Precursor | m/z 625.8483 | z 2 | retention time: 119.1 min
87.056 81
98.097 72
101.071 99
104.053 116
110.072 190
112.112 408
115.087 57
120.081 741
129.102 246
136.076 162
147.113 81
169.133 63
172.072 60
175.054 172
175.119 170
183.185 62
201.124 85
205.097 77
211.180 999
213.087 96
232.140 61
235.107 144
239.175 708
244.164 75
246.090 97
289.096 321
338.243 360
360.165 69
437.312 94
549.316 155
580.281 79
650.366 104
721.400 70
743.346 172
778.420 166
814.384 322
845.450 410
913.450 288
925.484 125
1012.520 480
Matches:
- [Delta:H(2)C(2)]-VIVVAYANYGR, 80%
- something unlisted, 20%
Measured neutral mass: 1249.682 Da
Matched peaks: a2 at 211.180, b2 at 239.175, y9 at 1012.520, b3 at 338.243, y7 at 814.384, y8 at 913.450, y6 at 743.346, y1 at 175.119, Imm-Y at 136.076, AY internal at 235.107, b4 at 437.312, Imm-N at 87.056, y5 at 580.281, a1 at 98.097, y2 at 232.140

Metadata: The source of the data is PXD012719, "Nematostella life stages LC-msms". The sample derives from Nematostella vectensis. The protein sample was treated with trypsin for digestion. The peptide ions were fragmented by HCD; the mass spectrometer was Q Exactive.